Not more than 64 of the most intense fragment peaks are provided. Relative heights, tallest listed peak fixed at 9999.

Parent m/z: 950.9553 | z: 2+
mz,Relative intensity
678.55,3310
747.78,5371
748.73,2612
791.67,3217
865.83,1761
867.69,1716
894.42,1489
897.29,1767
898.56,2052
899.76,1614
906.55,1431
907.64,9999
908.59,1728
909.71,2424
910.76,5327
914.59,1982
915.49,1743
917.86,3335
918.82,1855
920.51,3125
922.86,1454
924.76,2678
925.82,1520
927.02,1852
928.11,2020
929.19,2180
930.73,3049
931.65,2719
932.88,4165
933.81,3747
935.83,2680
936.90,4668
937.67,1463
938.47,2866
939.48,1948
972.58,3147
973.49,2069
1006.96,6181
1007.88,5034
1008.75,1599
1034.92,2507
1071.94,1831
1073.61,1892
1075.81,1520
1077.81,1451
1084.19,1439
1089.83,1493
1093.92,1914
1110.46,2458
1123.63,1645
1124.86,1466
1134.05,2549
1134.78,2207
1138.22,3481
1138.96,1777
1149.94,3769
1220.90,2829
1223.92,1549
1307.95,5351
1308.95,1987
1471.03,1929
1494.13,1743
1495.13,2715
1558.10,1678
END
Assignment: NGTASYSADSGVIEAW(+31.99)IK
Confidence: 85%
Could also be: something else (confidence 15%)
Modifications: dioxidation on W16; Molecular formula: C82H125N21O31; Precursor error: +5.8 ppm; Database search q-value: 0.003
Annotation: y5 678.55, y6 791.67, y9 1034.92, y10 1149.94, y11 1220.90, y12 1307.95, y13 1471.03, y14 1558.10, y16++ 865.83, b9 867.69, b13 1223.92, y8-NH3 930.73, y12 iso1 1308.95

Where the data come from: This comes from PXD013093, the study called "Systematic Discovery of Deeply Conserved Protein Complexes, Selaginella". Source species: Selaginella moellendorffii. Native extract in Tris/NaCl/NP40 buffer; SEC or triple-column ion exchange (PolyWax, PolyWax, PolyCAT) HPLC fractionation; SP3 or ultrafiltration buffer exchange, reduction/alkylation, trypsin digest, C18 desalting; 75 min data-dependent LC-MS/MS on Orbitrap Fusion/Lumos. Digestion protease: trypsin. Instrument used: Orbitrap Fusion Lumos. Fragments were measured at unit resolution, so match them within 0.5 m/z.